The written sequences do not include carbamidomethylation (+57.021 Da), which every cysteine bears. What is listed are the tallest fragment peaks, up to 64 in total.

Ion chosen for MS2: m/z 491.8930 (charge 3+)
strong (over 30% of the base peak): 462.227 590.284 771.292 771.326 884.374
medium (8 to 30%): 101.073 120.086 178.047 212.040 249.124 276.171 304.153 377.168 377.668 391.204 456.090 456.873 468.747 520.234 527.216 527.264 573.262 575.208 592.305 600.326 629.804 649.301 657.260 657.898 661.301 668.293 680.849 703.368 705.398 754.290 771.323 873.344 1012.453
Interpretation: NHFQEDLQASER, probability 0.90
PTMs: none; Molecular formula: C61H92N20O23; Share of listed intensity explained: 47%; Cleavages seen: 3 of 11; Precursor neutral mass: 1472.657 Da
Annotated peaks:
y4: 462.23
b6: 771.29
y5: 590.28
b7: 884.37
b6-NH3: 754.29
y5-NH3: 573.26
y6: 703.37
b8: 1012.45

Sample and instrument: In terms of species, the sample is from Opisthorchis viverrini. 15k EVs trypsin-shaved for surface peptides; sonicated to release cargo; pellet solubilised in Triton X-100/SDS for membrane proteins; SDS-PAGE in-gel digestion; Zip-Tip desalting; nanoLC C18 3-40% acetonitrile gradient; TripleTOF 6600 positive-mode IDA. The protease here was trypsin. MS/MS acquired on TripleTOF 6600.